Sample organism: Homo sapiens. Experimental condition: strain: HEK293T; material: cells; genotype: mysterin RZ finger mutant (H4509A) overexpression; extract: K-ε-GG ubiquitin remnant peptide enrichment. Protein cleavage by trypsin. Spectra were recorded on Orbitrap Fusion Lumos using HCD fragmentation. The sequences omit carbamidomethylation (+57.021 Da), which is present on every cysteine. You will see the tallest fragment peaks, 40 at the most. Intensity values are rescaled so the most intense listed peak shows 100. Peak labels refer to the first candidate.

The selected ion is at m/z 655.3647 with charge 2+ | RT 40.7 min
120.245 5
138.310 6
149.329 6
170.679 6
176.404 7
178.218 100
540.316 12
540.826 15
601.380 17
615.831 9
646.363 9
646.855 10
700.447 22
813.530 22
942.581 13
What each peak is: 601.38: y4, 700.45: y5 +V, 813.53: y6 +I, 942.58: y7 +E, 540.32: y8^2 +H, 646.36: parent-H2O^2, 646.86: parent-NH3^2
Peptide call: ETHEIVALK[+114.0429]R
ID confidence: 99%
Mods: a diglycine remnant of ubiquitin on K9
Molecular formula: C56H96N18O18
Monoisotopic mass: 1308.7150 Da
Cleavages seen: 5 of 9
From protein: Cyclin-dependent kinase 5 (CDK5, Q00535)
Observed mass: 1308.715 Da